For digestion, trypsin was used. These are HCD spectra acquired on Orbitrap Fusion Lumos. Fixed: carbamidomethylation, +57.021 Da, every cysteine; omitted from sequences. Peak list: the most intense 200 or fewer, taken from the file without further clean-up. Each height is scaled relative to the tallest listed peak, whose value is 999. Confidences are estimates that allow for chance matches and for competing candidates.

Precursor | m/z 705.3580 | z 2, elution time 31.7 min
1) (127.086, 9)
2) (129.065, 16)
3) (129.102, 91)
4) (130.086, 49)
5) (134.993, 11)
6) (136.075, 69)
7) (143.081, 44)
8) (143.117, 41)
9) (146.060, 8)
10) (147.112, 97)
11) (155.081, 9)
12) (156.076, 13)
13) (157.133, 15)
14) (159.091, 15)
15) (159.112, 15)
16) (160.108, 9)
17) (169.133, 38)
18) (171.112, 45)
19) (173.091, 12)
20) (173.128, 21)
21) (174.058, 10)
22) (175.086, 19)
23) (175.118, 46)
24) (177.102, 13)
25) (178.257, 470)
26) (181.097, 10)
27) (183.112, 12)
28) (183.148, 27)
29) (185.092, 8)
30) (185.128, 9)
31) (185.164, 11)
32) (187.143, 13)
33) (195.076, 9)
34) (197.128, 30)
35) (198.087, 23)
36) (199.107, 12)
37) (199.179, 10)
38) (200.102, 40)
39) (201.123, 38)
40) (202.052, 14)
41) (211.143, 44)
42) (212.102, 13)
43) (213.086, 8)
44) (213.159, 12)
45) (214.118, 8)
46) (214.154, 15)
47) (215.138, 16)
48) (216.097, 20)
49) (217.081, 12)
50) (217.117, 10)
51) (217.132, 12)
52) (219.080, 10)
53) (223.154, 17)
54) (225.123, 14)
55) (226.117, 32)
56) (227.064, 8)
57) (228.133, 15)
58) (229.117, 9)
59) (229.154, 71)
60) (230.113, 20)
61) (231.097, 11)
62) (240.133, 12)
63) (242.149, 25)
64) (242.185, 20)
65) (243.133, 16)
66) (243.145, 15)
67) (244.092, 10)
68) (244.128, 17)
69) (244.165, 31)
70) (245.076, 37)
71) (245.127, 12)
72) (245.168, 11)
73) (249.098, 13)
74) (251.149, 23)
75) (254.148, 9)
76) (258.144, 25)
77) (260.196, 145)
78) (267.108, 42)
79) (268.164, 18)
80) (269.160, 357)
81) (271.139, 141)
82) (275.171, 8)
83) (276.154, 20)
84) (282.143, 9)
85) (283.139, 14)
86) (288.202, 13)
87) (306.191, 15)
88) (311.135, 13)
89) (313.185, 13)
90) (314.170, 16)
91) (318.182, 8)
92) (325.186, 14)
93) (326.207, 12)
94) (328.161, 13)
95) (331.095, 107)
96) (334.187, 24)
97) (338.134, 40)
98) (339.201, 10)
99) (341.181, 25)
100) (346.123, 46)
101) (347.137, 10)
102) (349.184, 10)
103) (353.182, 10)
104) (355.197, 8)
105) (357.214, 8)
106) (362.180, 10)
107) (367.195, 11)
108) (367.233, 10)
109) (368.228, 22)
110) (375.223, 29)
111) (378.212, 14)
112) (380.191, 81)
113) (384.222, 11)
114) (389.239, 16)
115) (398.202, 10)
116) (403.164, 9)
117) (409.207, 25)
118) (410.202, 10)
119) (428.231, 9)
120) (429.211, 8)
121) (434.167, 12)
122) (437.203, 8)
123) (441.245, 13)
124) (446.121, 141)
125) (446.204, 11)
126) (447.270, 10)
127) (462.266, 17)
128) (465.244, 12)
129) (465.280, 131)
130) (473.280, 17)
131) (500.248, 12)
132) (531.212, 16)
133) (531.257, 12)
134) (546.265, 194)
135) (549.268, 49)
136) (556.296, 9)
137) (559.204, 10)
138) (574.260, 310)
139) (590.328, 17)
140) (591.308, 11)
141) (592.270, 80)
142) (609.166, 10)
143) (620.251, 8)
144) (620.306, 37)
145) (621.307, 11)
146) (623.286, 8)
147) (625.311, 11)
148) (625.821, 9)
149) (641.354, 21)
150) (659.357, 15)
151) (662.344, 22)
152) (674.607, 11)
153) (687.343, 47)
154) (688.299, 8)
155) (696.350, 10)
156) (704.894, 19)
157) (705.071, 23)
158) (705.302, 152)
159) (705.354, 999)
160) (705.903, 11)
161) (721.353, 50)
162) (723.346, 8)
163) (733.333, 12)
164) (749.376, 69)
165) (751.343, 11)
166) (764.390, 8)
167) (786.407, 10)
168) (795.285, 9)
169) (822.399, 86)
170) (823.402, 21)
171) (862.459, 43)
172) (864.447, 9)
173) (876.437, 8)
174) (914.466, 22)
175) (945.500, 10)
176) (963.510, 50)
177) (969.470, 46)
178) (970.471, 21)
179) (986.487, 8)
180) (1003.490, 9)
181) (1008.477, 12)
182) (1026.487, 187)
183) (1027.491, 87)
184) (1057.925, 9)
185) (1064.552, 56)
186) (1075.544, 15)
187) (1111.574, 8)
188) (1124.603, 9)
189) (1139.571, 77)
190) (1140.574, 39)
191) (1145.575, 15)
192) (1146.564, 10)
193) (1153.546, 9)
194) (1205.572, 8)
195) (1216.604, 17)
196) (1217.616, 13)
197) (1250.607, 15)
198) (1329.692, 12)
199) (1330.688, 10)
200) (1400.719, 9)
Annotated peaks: y1 147.11, y2 276.15, y3 389.24, y4 549.27, y5 620.31, y6 721.35, y7 822.40, y8 969.47, y9 1026.49, y10 1139.57, b2 143.08, b3 271.14, b4 384.22, b5 441.25, y1-H2O 129.10, y1-NH3 130.09, y2-H2O 258.14, y4-H2O 531.26, y9-H2O 1008.48, y11-NH3 1250.61, y11-H2O 2+ 625.31, b4-NH3 367.20, a3 243.15, p-H2O 2+ 696.35, p 2+ 705.35, y5 iso1 621.31, y7 iso1 823.40, y8 iso1 970.47, y9 iso1 1027.49, y10 iso1 1140.57
Hits:
  AAQLGFTTACIEK: confident
PTMs: only the fixed ones | Chemical formula: C61H100N16O20S | Matched intensity: 32% | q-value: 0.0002 | Precursor neutral mass: 1408.701 Da | Order not fixed by the main ion series: none
Likely co-fragmented peptide: ASGMTTLSAELSSR, 2+, precursor 705.85. Ions: y1 175.12, b3 216.10, b4 347.14, y3 349.18, y4 462.27, y5 591.31, y6 662.34, y7 749.38, y8 862.46, y9 963.51, y10 1064.55